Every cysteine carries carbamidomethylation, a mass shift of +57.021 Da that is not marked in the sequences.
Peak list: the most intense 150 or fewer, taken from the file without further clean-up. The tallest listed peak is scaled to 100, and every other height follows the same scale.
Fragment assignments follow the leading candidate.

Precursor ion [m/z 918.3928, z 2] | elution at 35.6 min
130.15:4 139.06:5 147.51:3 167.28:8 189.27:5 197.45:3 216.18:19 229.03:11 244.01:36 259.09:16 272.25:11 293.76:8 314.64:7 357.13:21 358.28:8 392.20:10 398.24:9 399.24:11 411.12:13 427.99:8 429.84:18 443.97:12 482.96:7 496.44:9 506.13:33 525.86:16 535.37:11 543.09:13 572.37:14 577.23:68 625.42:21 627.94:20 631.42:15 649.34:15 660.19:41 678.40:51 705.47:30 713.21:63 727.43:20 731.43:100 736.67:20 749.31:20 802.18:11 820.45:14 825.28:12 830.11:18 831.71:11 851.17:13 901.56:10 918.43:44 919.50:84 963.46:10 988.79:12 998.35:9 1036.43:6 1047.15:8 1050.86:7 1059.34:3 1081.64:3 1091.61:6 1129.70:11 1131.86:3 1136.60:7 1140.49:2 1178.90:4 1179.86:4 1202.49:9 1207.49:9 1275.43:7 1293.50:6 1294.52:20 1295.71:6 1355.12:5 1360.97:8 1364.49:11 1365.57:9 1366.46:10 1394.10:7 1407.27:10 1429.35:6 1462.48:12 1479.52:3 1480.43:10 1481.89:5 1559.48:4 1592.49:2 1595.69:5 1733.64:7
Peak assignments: y8 at 963.46 | y9 +Q at 1091.61 | y11 +SD at 1293.50 | y12 +A at 1364.49 | y13 +D at 1479.52 | y14 +L at 1592.49 | b2 +NE at 244.01 | b3 +L at 357.13 | b5 +DA at 543.09 | b13 at 1462.48 | y1-NH3 at 130.15 | y11-H2O at 1275.43 | y13-H2O++ at 731.43 | b7-H2O at 727.43 | b14-NH3 at 1559.48 | a2 at 216.18 | y12 isotope at 1365.57
Best candidate: NELDASDQDTEDENIK [0.99]
Chemical formula: C72H114N20O36 | Monoisotopic mass: 1834.7705 Da | Mass error: +0.3 ppm | Share of listed intensity explained: 22% | Bond coverage: 7 of 15 | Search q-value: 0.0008 | Source protein: FRAS1-related extracellular matrix protein 3 precursor (frem3, B6IDE8) | Residues: 801-816 | Organism: Danio rerio | Observed mass: 1834.771 Da | Residues whose order the peaks leave open: N1-E2, S6-D7, D9-E13, N14-K16

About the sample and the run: The sample derives from Danio rerio. Embryos dissociated with collagenase I; exosomes isolated from supernatant by ultracentrifugation; GFP-trap enrichment; nanoLC C18 100 min gradient on Orbitrap Fusion, HCD with ion trap MS2. Experimental condition: material: extracellular vesicles. The sample was digested using trypsin. Recorded with HCD fragmentation (instrument: LTQ Orbitrap). MS2 resolution: low (0.5 m/z tolerance).